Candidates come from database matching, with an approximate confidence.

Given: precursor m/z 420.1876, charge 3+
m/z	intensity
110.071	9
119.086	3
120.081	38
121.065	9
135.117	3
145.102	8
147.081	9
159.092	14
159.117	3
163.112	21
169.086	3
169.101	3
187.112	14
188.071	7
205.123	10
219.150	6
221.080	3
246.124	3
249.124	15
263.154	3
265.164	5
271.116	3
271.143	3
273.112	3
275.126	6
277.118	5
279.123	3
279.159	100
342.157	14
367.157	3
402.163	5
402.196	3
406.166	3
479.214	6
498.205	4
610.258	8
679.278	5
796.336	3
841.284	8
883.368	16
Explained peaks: 120.081 Imm-F | 883.368 y6 | 342.157 y2 | 159.092 Imm-W | 110.071 Imm-H | 610.258 y4 | 479.214 y3 | 219.150 a2 | 796.336 y5 | 406.166 int. MHH
Proposed sequence: VFESWMHHW (confidence 0.99)
Elemental formula: C61H75N15O13S
Calculated mass: 1257.5389 Da
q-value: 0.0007
Taxon: Homo sapiens
Observed mass: 1257.541 Da
Residues whose order the peaks leave open: V1-E3, H8-W9

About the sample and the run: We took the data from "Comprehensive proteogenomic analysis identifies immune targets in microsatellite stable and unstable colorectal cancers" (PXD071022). The sample originates from Homo sapiens. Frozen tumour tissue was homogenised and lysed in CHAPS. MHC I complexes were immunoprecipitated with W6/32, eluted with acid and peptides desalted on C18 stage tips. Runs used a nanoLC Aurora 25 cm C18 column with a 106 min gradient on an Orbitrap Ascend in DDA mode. Sample details: material: primary tumor tissue (sigmoid colon); clinical group: colon adenocarcinoma; extract: HLA class I peptides (W6/32 immunoprecipitation). The peptides were not produced by a protease digestion step. Tandem mass spectra were obtained on Orbitrap Ascend.